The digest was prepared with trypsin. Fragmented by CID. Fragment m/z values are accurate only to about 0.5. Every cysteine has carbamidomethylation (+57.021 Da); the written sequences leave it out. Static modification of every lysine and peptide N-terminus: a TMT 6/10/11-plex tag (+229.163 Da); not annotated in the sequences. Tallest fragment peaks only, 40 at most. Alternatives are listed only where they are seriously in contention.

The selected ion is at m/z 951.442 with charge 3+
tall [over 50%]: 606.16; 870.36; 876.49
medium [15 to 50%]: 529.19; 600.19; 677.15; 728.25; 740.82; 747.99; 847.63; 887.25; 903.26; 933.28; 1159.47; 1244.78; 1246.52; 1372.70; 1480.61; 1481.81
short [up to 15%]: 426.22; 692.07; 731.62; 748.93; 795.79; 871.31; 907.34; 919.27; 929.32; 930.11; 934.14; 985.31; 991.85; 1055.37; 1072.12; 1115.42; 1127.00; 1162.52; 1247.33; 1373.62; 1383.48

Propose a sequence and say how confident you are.
1. SSSDAAQAPAEQPHSSSDAAQAPCPR | high

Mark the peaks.
529.19 y4 | 600.19 y5 | 728.25 y6 | 870.36 y8 | 985.31 y9 | 1159.47 y11 | 1246.52 y12 | 1383.48 y13 | 692.07 y13++ | 1480.61 y14 | 740.82 y14++ | 606.16 b4 | 677.15 b5 | 876.49 b7 | 1372.70 b12 | 847.63 b15++ | 991.85 b18++ | 1127.00 b21++ | 1162.52 b22++ | 1055.37 y10-NH3 | 795.79 y15-H2O++ | 929.32 b8-H2O | 871.31 y8 13C | 1247.33 y12 13C | 1373.62 b12 13C

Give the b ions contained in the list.
b4, b5, b7, b12, b15, b18, b21 and b22.

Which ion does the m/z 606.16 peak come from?
m/z 606.16: b4, the first 4 residues (SSSD), charge 1+.